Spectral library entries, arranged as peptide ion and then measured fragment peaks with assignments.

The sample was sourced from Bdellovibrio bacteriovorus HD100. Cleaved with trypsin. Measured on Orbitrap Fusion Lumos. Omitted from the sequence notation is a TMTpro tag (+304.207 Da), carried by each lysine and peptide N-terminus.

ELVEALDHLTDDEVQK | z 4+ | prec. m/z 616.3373
226.824 920
230.170 187
233.179 67
281.187 73
281.680 116 y2-NH3++
290.192 54 y2++
305.214 141 tag ion
323.225 178
345.708 44
382.223 48
388.286 97
390.304 44
418.298 298
434.257 62 b1
450.317 82
451.319 999 y1
452.282 48
453.288 53
461.301 54
499.318 116
499.817 307
517.364 332
531.382 290
558.856 112
559.352 375
562.352 187 y2-NH3
573.351 523
579.377 291 y2
594.873 147
598.387 151
602.870 563
606.334 231 b8++
621.425 124
627.359 138
662.874 113 b9++
690.410 223
690.645 142
695.145 119
708.402 114
712.901 51
713.404 85 b10++
713.491 125
718.423 47
719.427 62
745.476 81
775.451 60 b4
789.478 205 y4-H2O
828.426 262 b12++
828.927 300 b12++ isotope
843.503 99
843.998 144
846.502 74
879.450 110
892.944 119 b13++
893.450 178 b13++ isotope
1005.572 57
1053.580 55
1071.587 72
1073.595 93
1074.598 228 b7
1077.606 96
1354.918 47
1441.494 55
2025.744 52
2325.807 51
Probability: 0.99